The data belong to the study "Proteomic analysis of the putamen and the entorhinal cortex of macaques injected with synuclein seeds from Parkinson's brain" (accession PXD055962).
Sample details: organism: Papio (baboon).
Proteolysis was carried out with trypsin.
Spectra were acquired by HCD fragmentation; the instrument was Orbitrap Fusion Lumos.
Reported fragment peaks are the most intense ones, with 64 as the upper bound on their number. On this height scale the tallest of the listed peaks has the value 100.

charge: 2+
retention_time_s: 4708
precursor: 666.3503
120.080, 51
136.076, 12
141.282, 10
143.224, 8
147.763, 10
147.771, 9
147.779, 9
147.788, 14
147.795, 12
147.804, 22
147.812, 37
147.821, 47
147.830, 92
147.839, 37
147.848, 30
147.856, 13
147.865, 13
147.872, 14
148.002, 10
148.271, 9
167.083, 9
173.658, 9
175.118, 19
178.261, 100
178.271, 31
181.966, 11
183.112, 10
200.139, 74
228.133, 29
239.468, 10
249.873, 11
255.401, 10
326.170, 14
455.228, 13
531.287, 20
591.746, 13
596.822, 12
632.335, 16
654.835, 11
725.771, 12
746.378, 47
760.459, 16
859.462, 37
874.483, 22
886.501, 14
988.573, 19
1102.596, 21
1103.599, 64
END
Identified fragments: 175.12 [y1]; 531.29 [y4]; 632.34 [y5]; 746.38 [y6]; 859.46 [y7]; 326.17 [b3]; 455.23 [b4-H2O]; 120.08 [imm(F)]
Likeliest peptide: [-17.0265]-QITFLNTQIDR, confident
Elemental formula: C59H94N16O19; Theoretical neutral mass: 1330.6881 Da; Error: -1.6 ppm; Share of listed intensity explained: 19%; Backbone bonds with an ion: 6 of 10; Protein match: Regulator of G protein signaling 6 (RGS6, A0A2I3LTQ5); Observed mass: 1330.686 Da